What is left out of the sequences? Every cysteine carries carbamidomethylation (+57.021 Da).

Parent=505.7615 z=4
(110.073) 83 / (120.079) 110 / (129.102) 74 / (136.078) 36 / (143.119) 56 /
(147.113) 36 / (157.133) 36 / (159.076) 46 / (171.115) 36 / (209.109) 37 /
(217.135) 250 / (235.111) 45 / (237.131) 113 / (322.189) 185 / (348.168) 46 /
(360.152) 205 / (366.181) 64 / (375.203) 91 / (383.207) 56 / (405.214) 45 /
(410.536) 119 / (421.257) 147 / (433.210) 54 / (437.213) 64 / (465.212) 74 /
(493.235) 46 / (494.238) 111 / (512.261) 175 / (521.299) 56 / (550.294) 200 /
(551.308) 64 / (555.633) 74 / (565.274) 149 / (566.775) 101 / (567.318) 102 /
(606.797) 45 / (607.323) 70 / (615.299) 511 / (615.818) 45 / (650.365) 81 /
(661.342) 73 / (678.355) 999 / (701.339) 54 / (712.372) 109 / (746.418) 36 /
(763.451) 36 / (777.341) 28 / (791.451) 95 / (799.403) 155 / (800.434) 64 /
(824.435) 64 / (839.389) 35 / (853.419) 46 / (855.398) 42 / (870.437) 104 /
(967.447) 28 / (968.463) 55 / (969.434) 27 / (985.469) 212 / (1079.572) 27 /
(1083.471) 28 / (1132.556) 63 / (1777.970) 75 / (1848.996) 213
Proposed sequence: IAHVEQIPFDASSLHNNK (99%)
Mods: none; Elemental formula: C89H138N26O28; Mass error: -0.2 ppm; Intensity explained: 65%; Cleavages seen: 13 of 17; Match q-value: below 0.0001; Precursor neutral mass: 2019.017 Da; Order taken from the database: I1-H3, S13-L14
Fragment matches: 147.113: y1, 375.203: y3, 512.261: y4, 712.372: y6, 799.403: y7, 870.437: y8, 985.469: y9, 493.235: y9++, 1132.556: y10, 566.775: y10++, 615.299: y11++, 410.536: y11+++, 322.189: b3, 421.257: b4, 550.294: b5, 678.355: b6, 791.451: b7, 129.102: y1-H2O, 853.419: y8-NH3, 967.447: y9-H2O, 606.797: y11-NH3++, 661.342: b6-NH3, 157.133: a2, 650.365: a6, 763.451: a7, 159.076: int. AS, 348.168: int. HVE-H2O, 366.181: int. HVE, 437.213: int. AHVE, 494.238: int. HVEQ, 110.073: immonium H, 120.079: immonium F

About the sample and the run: Source species: Cyprinus carpio. The sample: material: skin mucus; treatment: Ichthyophthirius multifiliis exposure by cohabitation; time: 9 days post-exposure; group: exposed 9 days. Digested with trypsin. MS instrument: TripleTOF 5600.